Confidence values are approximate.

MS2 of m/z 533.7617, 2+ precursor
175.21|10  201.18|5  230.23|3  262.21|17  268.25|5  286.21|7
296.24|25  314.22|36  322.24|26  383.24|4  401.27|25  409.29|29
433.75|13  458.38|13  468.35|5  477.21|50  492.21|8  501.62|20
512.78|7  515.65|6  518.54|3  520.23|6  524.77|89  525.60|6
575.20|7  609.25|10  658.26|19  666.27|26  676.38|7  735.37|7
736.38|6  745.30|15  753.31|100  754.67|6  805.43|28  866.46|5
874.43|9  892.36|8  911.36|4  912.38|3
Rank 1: [+42.0106]-ASISQESFR
Match confidence: 99%
Modifications: acetylation on the N-terminus | Formula: C45H71N13O17 | Monoisotopic mass: 1065.5091 Da | Backbone bonds with an ion: 7 of 8 | Protein match: cysteine desulfurase (PAPYR_904, A0ABQ8UT33) | Protein positions: 2-10 | Protein's organism: Paratrimastix pyriformis | Measured neutral mass: 1065.509 Da | Order not fixed by the main ion series: Q5-E6
Fragment ions: y1+ 175.21, b2+ 201.18, a3+ 286.21, b3-H2O+ 296.24, b3+ 314.22, y2+ 322.24, b4-H2O+ 383.24, b4+ 401.27, y3+ 409.29, y7++ 433.75, y8-H2O++ 468.35, y8++ 477.21, y4-H2O+ 520.23, prec-H2O++ 524.77, b6+ 658.26, y5+ 666.27, y6-H2O+ 735.37, b7+ 745.30, y6+ 753.31, y7+ 866.46, b8-H2O+ 874.43, b8+ 892.36

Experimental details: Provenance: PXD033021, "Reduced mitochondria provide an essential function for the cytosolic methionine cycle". The specimen is from Paratrimastix pyriformis. Sample details: material: cells; tmt channels: differential centrifugation subcellular fractions (LOPIT). The enzyme used for digestion was trypsin. The peptide ions were fragmented by CID; the mass spectrometer was Orbitrap Fusion. Fragment masses are of low resolution, good to about 0.5 m/z.